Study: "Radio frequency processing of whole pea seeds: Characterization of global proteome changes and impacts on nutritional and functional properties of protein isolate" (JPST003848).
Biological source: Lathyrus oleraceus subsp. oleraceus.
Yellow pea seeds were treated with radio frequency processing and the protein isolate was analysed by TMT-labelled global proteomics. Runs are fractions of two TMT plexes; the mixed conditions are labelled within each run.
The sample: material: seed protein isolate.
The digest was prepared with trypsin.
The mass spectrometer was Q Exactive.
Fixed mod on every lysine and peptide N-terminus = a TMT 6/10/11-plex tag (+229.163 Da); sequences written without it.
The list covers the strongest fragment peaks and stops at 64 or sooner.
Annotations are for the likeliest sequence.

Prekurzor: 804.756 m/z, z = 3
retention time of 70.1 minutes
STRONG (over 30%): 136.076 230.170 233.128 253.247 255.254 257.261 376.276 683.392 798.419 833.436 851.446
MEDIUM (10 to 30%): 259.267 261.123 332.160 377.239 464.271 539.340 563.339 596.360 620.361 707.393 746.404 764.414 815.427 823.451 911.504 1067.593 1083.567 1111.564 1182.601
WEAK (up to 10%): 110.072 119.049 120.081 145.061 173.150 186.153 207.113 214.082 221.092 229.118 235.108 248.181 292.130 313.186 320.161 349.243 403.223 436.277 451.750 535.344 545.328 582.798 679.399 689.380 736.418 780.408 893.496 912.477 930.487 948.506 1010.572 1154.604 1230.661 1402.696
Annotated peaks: 376.276 y1, 539.340 y2, 596.360 y3, 683.392 y4, 798.419 y5, 911.504 y6, 1010.572 y7, 1067.593 y8, 1230.661 y9, 377.239 b1, 464.271 b2, 563.339 b3, 620.361 b4, 707.393 b5, 764.414 b6, 851.446 b7, 948.506 b8, 1111.564 b9, 1182.601 b10, 1402.696 b12, 780.408 y5-H2O, 893.496 y6-H2O, 545.328 b3-H2O, 689.380 b5-H2O, 746.404 b6-H2O, 833.436 b7-H2O, 930.487 b8-H2O, 349.243 a1, 436.277 a2, 535.344 a3, 679.399 a5, 736.418 a6, 823.451 a7, 1083.567 a9, 1154.604 a10, 145.061 int. GS, 207.113 int. YA-CO, 221.092 int. YG, 229.118 int. LD, 233.128 int. PY-CO, 235.108 int. YA, 261.123 int. PY, 292.130 int. AYG, 320.161 int. YGV, 332.160 int. PYA, 120.081 Imm-F, 136.076 Imm-Y, 230.170 intact tag
Interpretation: FSVGSGSPYAYGVLDSGYK
Reliability: 99%
Molecular formula: C106[13C]8H168N22[15N]2O33
Monoisotopic mass: 2411.2415 Da
Matched intensity: 80%
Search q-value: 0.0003
Protein match: Proteasome subunit beta (KIW84_054048, A0A9D5AE16)
Order not shown by the fragments: none